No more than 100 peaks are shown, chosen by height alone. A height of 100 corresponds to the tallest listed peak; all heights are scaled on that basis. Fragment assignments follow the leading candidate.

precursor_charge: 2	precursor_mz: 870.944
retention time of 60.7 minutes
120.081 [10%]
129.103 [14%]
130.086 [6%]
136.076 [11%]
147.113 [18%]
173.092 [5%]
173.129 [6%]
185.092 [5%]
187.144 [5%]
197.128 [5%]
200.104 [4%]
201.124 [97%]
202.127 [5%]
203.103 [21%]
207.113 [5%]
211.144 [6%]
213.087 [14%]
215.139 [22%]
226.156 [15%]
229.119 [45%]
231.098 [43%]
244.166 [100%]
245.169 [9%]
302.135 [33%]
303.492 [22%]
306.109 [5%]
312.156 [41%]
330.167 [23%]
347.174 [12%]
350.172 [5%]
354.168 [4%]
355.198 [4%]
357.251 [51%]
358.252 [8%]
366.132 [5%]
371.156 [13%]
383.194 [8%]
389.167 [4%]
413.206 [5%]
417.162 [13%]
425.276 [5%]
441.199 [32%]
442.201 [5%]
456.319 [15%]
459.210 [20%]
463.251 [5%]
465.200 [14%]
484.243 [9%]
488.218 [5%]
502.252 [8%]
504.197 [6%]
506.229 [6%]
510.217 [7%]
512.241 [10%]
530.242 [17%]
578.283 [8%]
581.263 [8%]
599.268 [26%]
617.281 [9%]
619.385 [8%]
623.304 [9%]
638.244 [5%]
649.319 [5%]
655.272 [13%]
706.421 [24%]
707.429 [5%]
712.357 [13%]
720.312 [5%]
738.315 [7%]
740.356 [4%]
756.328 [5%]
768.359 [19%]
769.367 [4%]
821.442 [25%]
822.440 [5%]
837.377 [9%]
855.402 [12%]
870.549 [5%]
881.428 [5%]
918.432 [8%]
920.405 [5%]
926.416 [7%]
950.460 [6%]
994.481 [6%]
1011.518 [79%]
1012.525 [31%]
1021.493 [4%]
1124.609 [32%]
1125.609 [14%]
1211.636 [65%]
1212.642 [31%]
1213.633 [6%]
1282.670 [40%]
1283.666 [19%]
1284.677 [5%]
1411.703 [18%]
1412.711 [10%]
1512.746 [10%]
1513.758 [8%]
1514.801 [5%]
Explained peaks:
147.113 → y1 +K
244.166 → y2 +P
357.251 → y3 +L
456.319 → y4 +V
619.385 → y5 +Y
706.421 → y6 +S
821.442 → y7 +D
1011.518 → y8 +W[Trp->Kynurenin]
1124.609 → y9 +I
1211.636 → y10 +S
1282.670 → y11 +A
1411.703 → y12 +E
1512.746 → y13 +T
229.119 → b2 +DI
330.167 → b3 +T
459.210 → b4 +E
530.242 → b5 +A
617.281 → b6 +S
129.103 → y1-H2O
130.086 → y1-NH3
226.156 → y2-H2O
994.481 → y8-NH3
312.156 → b3-H2O
441.199 → b4-H2O
512.241 → b5-H2O
599.268 → b6-H2O
712.357 → b7-H2O
201.124 → a2
502.252 → a5
187.144 → int(IT-CO)
197.128 → int(IT-H2O)
203.103 → int(TE-CO)
211.144 → int(LP)
213.087 → int(TE-H2O)
215.139 → int(IT)
231.098 → int(TE)
302.135 → int(TEA)
306.109 → int(W[Trp->Kynurenin]D)
350.172 → int(SYV)
366.132 → int(DSY)
389.167 → int(TEAS)
465.200 → int(DSYV)
506.229 → int(SIW[Trp->Kynurenin]D)
136.076 → Y immonium
202.127 → a2 isotope
245.169 → y2 isotope
358.252 → y3 isotope
442.201 → b4-H2O isotope
707.429 → y6 isotope
822.440 → y7 isotope
1012.525 → y8 isotope
1125.609 → y9 isotope
1212.642 → y10 isotope
1283.666 → y11 isotope
1284.677 → y11 2nd isotope
1412.711 → y12 isotope
1513.758 → y13 isotope
Top candidate: DITEASIW[Trp->Kynurenin]DSYVLPK (0.90)
Modifications: oxidation to kynurenine on W8; Molecular formula: C79H121N17O27; Monoisotopic mass: 1739.8618 Da; Matched intensity: 79%; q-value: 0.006; Observed mass: 1739.873 Da

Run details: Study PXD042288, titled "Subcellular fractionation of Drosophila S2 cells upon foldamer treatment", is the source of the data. This sample is of Drosophila melanogaster origin. The sample: material: cultured cells; medium: Schneider's Drosophila medium; time: 48 h. For digestion, trypsin was used. How were the spectra acquired? On Q Exactive HF, using HCD.